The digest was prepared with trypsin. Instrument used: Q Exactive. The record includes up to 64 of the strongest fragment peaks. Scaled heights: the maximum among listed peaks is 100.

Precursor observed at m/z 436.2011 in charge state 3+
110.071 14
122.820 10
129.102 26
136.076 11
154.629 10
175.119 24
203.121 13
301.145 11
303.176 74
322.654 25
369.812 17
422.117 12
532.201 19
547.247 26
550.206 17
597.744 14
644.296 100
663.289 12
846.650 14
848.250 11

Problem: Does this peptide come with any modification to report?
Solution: Yes. Mods: carbamidomethylation on C2 and carbamidomethylation on C3.

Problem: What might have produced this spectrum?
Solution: KC[+57.0215]C[+57.0215]TLPEDQR (near certain, 99%)

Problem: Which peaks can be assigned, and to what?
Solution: y1 175.119, y2 303.176, y5²⁺ 322.654, int. C[+57.0215]C[+57.0215]T 422.117, b4-H2O 532.201, y4 547.247, b4 550.206, y5 644.296, b5 663.289